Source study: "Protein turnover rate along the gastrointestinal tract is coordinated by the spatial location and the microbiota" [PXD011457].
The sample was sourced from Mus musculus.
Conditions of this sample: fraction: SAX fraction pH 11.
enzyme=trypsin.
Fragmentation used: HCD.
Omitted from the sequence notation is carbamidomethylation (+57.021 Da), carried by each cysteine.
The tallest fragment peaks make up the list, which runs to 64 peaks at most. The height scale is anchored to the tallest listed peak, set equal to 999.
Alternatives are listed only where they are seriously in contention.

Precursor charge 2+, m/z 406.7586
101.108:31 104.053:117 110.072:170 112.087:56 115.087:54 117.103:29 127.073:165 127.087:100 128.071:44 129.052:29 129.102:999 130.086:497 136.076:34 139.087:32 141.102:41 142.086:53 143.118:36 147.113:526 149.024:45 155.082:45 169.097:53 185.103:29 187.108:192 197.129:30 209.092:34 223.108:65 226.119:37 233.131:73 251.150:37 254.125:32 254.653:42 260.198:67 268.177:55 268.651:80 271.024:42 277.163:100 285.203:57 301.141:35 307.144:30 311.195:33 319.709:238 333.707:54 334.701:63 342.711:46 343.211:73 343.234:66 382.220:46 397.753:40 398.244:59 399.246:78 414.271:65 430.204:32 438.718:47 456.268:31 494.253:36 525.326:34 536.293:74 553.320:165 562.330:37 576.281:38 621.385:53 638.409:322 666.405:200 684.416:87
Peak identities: a1+ = 101.108, immonium R-NH3 = 112.087, y1-H2O+ = 129.102, y1-NH3+ = 130.086, y1+ = 147.113, y2+ = 260.198, b2-NH3+ = 268.177, b5-NH3++ = 268.651, b5++ = 277.163, b2+ = 285.203, b6++ = 333.707, y6++ = 342.711, b3-NH3+ = 382.220, prec-H2O++ = 397.753, prec-NH3++ = 398.244, b3+ = 399.246, y4+ = 414.271, a5+ = 525.326, b5-NH3+ = 536.293, b5+ = 553.320, a6+ = 638.409, b6+ = 666.405, y6+ = 684.416
Interpretation: KRNPGLK, 0.95
Monoisotopic mass: 811.5028 Da
Matched intensity: 60%
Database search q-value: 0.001
Order taken from the database: P4-G5